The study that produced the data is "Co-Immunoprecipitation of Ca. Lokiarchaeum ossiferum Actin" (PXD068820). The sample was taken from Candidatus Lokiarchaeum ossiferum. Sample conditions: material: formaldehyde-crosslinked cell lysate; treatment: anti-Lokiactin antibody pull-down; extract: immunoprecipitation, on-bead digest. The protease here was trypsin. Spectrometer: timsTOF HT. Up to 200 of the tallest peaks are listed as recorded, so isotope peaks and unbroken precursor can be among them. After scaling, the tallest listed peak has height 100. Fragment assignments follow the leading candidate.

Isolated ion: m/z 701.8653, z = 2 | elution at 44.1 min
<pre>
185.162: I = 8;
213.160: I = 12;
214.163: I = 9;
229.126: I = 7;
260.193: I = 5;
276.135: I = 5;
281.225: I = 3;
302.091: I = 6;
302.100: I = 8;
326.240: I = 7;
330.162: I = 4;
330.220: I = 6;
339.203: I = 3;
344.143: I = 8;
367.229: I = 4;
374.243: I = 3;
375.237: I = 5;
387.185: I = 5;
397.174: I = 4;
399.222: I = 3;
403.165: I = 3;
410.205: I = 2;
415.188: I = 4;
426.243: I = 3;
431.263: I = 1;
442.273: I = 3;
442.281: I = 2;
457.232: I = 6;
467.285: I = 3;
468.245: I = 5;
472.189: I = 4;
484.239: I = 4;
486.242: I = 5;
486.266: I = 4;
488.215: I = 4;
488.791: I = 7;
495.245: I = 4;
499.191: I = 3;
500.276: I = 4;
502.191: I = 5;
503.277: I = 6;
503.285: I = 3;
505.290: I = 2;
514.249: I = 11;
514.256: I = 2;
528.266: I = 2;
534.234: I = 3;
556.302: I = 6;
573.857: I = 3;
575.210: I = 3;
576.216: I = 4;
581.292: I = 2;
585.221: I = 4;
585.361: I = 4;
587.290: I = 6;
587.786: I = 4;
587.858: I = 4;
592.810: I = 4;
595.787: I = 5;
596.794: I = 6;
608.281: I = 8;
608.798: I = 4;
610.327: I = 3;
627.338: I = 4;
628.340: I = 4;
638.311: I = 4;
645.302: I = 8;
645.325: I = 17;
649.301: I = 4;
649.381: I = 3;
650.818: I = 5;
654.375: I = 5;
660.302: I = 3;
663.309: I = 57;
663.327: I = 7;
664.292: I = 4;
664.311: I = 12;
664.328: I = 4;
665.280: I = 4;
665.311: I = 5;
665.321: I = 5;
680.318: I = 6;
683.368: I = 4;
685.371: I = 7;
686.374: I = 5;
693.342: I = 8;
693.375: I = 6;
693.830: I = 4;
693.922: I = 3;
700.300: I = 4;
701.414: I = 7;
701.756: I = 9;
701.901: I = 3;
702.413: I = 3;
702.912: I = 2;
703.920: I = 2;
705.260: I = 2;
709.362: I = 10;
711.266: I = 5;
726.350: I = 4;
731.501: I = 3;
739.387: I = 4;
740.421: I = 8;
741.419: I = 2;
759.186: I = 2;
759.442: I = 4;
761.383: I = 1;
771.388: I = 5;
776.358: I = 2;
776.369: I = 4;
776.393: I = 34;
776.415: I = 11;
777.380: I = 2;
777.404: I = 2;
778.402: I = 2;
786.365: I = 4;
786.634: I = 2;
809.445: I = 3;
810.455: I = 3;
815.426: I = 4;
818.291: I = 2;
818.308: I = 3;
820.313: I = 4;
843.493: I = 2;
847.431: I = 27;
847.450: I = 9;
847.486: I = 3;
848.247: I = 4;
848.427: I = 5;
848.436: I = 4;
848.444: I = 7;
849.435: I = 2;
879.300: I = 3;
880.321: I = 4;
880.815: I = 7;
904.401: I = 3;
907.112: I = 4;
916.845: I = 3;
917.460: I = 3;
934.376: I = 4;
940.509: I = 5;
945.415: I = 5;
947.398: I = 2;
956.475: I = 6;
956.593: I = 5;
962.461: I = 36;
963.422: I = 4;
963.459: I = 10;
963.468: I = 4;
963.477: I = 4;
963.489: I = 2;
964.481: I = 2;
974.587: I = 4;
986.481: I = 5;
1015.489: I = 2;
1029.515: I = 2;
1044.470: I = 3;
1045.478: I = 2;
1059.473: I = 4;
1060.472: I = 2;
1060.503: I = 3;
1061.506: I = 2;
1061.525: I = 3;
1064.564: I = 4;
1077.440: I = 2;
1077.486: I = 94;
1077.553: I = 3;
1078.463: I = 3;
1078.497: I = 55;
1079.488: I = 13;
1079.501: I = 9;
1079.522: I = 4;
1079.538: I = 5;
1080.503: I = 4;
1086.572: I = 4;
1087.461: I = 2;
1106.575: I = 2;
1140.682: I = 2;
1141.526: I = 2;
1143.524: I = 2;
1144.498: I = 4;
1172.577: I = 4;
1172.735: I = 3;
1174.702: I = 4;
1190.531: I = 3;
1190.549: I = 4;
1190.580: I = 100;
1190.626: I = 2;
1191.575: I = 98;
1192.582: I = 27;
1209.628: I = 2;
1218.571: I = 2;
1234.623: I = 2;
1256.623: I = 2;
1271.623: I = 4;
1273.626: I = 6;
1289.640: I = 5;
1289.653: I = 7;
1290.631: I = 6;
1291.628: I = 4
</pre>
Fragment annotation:
| m/z | ion |
|---|---|
| 260.193 | y2+ +LK |
| 374.243 | y3+ +N |
| 503.277 | y4+ +E |
| 663.309 | y5+ +C(cam) |
| 776.393 | y6+ +I |
| 847.431 | y7+ +A |
| 962.461 | y8+ +D |
| 1077.486 | y9+ +D |
| 1190.580 | y10+ +I |
| 595.787 | y10++ |
| 1289.640 | y11+ +V |
| 645.325 | y11++ |
| 213.160 | b2+ +IV |
| 326.240 | b3+ +I |
| 556.302 | b5+ +DD |
| 627.338 | b6+ +A |
| 740.421 | b7+ +I |
| 1143.524 | b10+ +C(cam)EN |
| 1256.623 | b11+ +L |
| 645.302 | y5-H2O+ |
| 1059.473 | y9-H2O+ |
| 1172.577 | y10-H2O+ |
| 1271.623 | y11-H2O+ |
| 185.162 | a2+ |
| 693.342 | precursor-NH3++ |
| 302.100 | int. DDA |
| 344.143 | int. IDD |
| 403.165 | int. IC(cam)E |
| 664.311 | y5+ isotope |
| 665.311 | y5+ 2nd isotope |
| 741.419 | b7+ isotope |
| 963.459 | y8+ isotope |
| 963.468 | y8+ isotope |
| 1060.472 | y9-H2O+ isotope |
| 1078.497 | y9+ isotope |
| 1079.501 | y9+ 2nd isotope |
| 1080.503 | y9+ 3rd isotope |
| 1191.575 | y10+ isotope |
| 1192.582 | y10+ 2nd isotope |
Candidate sequences:
1. IVIDDAIC(cam)ENLK: almost certain, 99%
Molecular formula: C60H103N15O21S | Monoisotopic mass: 1401.7174 Da | Bond coverage: 11 of 11 | Taxon: Candidatus Lokiarchaeum | Precursor neutral mass: 1401.716 Da | Order not fixed by the main ion series: none